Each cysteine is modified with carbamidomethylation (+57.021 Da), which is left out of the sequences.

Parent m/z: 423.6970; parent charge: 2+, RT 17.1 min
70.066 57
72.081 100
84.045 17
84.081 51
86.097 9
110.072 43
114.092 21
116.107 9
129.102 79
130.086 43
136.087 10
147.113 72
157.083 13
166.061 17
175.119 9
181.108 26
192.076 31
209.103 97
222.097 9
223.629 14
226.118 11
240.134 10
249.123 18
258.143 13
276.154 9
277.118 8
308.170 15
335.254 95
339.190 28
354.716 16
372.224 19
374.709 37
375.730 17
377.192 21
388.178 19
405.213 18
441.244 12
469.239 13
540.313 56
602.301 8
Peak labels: 147.113 y1, 372.224 y3, 388.178 y6 2+, 209.103 b2, 308.170 b3, 129.102 y1-H2O, 130.086 y1-NH3, 258.143 y2-NH3, 441.244 y4-H3PO4, 540.313 y5-H3PO4, 339.190 y6-H3PO4 2+, 377.192 b4-H3PO4, 602.301 b6-H3PO4, 181.108 a2, 374.709 precursor-H3PO4 2+, 226.118 int PQ, 70.066 immonium P, 72.081 immonium V, 84.045 immonium Q-NH3, 84.081 immonium K-NH3, 110.072 immonium H
Interpretation: AHVS(+79.97)PQK, almost certain
Formula: C33H56N11O13P | Precursor mass error: -0.3 ppm | Cleavages seen: 5 of 6 | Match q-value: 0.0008 | Measured neutral mass: 845.379 Da

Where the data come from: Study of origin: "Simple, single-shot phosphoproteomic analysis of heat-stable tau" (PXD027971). Organisms in this study: Macaca mulatta and Rattus norvegicus. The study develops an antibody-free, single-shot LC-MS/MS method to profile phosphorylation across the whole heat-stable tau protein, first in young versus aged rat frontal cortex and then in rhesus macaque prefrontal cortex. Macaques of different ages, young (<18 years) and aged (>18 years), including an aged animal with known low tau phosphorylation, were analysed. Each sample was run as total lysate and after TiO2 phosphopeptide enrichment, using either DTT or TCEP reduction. Proteins were proteolysed with trypsin. MS used: Q Exactive.